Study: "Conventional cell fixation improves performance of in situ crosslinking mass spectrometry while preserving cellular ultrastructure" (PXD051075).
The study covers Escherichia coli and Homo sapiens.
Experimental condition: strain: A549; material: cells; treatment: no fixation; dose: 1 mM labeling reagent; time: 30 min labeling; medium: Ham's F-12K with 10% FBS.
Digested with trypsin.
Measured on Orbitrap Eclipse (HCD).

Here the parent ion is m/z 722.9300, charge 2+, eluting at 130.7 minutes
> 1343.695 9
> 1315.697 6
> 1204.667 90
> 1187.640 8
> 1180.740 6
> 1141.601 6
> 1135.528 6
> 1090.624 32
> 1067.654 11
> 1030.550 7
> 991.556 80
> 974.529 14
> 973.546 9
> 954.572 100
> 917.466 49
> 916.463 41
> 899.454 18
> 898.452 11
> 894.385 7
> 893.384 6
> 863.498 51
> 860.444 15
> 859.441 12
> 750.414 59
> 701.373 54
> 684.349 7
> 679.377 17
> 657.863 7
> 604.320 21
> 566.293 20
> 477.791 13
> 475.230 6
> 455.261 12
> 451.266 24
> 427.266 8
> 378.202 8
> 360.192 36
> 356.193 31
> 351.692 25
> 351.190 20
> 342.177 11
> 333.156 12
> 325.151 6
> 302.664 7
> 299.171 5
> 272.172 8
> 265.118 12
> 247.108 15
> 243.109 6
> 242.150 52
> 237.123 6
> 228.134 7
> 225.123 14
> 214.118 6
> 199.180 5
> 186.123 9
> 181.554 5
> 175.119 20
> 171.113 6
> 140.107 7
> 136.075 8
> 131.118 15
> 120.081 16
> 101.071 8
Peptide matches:
  YTIIPLNK(prop)ISAR (low)
Measured neutral mass: 1443.845 Da
Marked peaks: y1 175.119 | y8 954.572 | y8(2+) 477.791 | y9 1067.654 | y10 1180.740 | b2 265.118 | b3 378.202 | b2-H2O 247.108 | b3-H2O 360.192 | a2 237.123 | imm Y 136.075